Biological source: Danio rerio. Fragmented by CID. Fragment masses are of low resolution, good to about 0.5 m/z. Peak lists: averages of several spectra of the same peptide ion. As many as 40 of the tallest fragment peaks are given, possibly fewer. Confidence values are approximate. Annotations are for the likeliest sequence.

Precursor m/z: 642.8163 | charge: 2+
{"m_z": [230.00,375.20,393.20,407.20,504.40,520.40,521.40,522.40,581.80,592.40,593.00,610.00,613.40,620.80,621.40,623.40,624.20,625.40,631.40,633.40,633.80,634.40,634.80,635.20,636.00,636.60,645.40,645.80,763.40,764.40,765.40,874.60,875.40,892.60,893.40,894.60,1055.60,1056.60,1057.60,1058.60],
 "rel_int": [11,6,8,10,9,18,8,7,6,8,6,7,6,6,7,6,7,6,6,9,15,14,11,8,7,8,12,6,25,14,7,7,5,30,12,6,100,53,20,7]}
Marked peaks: b2 = 230.00 | b3-H2O = 375.20 | b3 = 393.20 | y3 = 407.20 | b4-H2O = 504.40 | y4 = 520.40 | y4 M+1 = 521.40 | y9^2 = 592.40 | y5-H2O = 631.40 | precursor-H2O^2 = 633.80 | b5 = 636.60 | y6 = 763.40 | y6 M+1 = 764.40 | y7-H2O = 874.60 | y7 = 892.60 | y7 M+1 = 893.40 | y8 = 1055.60 | y8 M+1 = 1056.60
Sequences that fit:
1) TKYENELTMR | 99%
PTMs: none; Calculated monoisotopic mass: 1283.6180 Da; Intensity explained: 67%; Backbone bonds with an ion: 7 of 9; Residues whose order the peaks leave open: T8-R10